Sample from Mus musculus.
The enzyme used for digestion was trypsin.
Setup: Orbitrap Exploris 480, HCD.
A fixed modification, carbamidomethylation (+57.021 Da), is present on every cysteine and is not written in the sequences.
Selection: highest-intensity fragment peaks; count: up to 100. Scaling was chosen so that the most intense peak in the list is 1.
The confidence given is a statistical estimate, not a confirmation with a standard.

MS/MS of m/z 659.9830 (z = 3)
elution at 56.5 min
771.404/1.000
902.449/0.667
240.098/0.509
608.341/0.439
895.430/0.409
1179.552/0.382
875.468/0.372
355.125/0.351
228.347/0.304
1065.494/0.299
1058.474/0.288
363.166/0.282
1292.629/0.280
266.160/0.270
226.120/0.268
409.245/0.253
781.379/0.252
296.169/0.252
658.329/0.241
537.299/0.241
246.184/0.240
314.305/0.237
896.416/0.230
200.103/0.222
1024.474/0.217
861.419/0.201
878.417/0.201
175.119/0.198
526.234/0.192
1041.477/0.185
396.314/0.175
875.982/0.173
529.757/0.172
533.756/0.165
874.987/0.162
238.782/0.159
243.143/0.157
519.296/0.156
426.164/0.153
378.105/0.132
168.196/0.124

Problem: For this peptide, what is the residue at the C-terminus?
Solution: Lysine, symbol K.

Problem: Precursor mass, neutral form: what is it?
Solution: A neutral mass of 1976.927 Da follows from (m/z − 1.00728) × 3.

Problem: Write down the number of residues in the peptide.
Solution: 16 residues.

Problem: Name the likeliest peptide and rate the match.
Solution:
1. EQDANKINYMYAQYVK	99%

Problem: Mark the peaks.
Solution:
  200.103 int(AQ)
  240.098 b2-18
  243.143 int(NK)
  246.184 y2
  355.125 b3-18
  363.166 int(YAQ)
  409.245 y3
  426.164 b4-18
  519.296 y4-18
  526.234 int(YAQY)
  529.757 b9-18(2+)
  537.299 y4
  608.341 y5
  771.404 y6
  781.379 b7-18
  895.430 b8-18
  896.416 b8-17
  902.449 y7
  1058.474 b9-18
  1065.494 y8
  1179.552 y9
  1292.629 y10

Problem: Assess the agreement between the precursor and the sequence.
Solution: Error in ppm: -1.5 (calculated m/z 659.9840).

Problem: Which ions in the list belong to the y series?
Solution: y2, y3, y4, y5, y6, y7, y8, y9 and y10.